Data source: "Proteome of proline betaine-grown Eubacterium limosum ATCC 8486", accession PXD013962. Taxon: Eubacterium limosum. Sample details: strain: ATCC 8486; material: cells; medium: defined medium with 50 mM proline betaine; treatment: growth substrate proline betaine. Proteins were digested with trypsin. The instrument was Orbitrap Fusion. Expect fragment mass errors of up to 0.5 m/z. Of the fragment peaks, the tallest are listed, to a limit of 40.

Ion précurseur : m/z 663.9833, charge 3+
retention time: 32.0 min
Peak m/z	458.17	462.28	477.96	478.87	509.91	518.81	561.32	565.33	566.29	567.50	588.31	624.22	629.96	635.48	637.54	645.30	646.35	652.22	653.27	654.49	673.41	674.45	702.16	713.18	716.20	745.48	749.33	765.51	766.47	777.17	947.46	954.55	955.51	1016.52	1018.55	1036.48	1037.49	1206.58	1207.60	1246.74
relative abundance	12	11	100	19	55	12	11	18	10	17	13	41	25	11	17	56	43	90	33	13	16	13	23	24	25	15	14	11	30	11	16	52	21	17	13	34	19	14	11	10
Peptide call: IDVYEEESAPLVGYYDK (high, 90%)
Chemical formula: C91H132N18O32
Calculated monoisotopic mass: 1988.9255 Da
Neutral mass: 1988.928 Da
Order taken from the database: I1-E6, E7-A9, Y14-K17
Assignments:
477.96 → y8++
509.91 → b9-H2O++
518.81 → b9++
567.50 → b10++
588.31 → y4
624.22 → b11++
645.30 → y5
673.41 → b12++
702.16 → b13++
749.33 → b6
947.46 → b8-H2O
954.55 → y8
955.51 → y8 isotope
1018.55 → b9-H2O
1036.48 → b9
1037.49 → b9 isotope
1246.74 → b11